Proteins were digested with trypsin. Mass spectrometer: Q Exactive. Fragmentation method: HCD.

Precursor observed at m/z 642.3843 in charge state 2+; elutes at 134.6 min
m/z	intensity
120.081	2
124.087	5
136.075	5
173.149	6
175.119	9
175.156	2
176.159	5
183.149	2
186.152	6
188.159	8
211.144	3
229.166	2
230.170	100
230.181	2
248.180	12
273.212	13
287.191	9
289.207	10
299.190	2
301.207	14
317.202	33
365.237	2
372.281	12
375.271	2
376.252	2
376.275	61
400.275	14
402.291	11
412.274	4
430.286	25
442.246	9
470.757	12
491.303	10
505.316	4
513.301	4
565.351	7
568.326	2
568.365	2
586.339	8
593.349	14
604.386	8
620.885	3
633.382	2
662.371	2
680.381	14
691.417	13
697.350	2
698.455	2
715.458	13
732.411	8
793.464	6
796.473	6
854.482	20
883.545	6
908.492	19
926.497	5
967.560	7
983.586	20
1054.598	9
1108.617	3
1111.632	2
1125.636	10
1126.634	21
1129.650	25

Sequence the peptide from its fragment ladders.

The precursor ion at m/z 642.3843 carries charge 2+, so its neutral mass is 1282.754 Da.

In the y series, reading runs from the C-terminus and begins at water plus a proton (19.018):
y1 376.275: +357.257 = K(+229.16)
y2 491.303: +115.028 = D
y3 604.386: +113.083 = L/I
y4 691.417: +87.031 = S
y5 854.482: +163.065 = Y
y6 967.560: +113.078 = L/I
From the last y ion to the whole peptide (MH+): 316.20 = S with the terminal +229.16

Here is the b series, read from the N-terminus and starting from a proton (1.007):
b1 317.202: +316.195 = S with the terminal +229.16
b2 430.286: +113.084 = L/I
b3 593.349: +163.063 = Y
b4 680.381: +87.032 = S
b5 793.464: +113.083 = L/I
b6 908.492: +115.028 = D
Delta mass, final b ion to full peptide (MH+ minus water): 357.26 = K(+229.16)

Sequence matched: [+229.1629]-SIYSLDK[+229.1629] (theoretical mass 1282.754 Da). Note that the steps do not separate L from I.

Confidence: 99%
Interpreted peaks: 136.075 = imm(Y) | 230.170 = cleaved tag | 289.207 = a1 | 317.202 = b1 | 376.275 = y1 | 402.291 = a2 | 412.274 = b2-H2O | 430.286 = b2 | 491.303 = y2 | 565.351 = a3 | 593.349 = b3 | 604.386 = y3 | 633.382 = prec-H2O++ | 662.371 = b4-H2O | 680.381 = b4 | 691.417 = y4 | 793.464 = b5 | 854.482 = y5 | 908.492 = b6 | 967.560 = y6
Probable second peptide in the scan: [+229.1629]-APSTPLLTVR, 2+, precursor 642.40. Ions: 175.119 = y1 | 586.339 = b4 | 698.455 = y6 | 796.473 = b6 | 983.586 = y9